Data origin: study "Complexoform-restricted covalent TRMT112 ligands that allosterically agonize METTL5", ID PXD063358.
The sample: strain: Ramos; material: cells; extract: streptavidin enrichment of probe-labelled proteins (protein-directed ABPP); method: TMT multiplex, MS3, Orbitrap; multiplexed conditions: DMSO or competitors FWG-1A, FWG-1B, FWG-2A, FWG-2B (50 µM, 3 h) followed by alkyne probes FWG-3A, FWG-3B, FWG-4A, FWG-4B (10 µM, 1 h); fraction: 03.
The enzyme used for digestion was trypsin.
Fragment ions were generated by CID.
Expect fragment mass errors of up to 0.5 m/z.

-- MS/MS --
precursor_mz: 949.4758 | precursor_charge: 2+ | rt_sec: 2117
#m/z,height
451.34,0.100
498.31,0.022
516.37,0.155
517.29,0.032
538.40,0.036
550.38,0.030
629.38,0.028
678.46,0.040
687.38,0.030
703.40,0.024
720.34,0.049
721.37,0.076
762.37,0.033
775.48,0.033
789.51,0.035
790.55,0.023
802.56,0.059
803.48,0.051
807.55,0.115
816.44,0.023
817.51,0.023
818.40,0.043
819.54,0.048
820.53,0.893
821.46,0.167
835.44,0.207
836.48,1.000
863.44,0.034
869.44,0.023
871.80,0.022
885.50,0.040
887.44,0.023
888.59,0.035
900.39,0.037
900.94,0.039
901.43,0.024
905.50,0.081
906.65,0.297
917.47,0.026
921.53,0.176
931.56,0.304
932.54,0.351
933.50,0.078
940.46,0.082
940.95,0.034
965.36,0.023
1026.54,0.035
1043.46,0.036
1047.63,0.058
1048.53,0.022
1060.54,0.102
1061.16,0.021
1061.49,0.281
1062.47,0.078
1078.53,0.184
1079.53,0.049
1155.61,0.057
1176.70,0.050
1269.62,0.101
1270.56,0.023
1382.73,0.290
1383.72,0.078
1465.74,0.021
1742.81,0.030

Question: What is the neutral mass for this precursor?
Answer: Multiplying (m/z − 1.00728) by 2 gives a neutral mass of 1896.937 Da.

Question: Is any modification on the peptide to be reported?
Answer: Yes, namely a TMTpro tag on K14.

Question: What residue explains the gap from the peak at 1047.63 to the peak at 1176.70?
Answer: The two peaks differ by 129.07; this matches glutamate (E), residue mass 129.04.

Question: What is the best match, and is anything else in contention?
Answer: QAEETYENIPGQSK[TMTpro] (confidence 99%)

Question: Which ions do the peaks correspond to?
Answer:
y1 451.34
y2 538.40
y5 820.53
y7 1047.63
y8 1176.70
y13++ 885.50
b8 965.36
b9 1078.53
y5-H2O 802.56
b9-H2O 1060.54
b9-NH3 1061.49
precursor-H2O++ 940.46
y5 13C 821.46
y7 13C 1048.53
b9-NH3 13C 1062.47
b9 13C 1079.53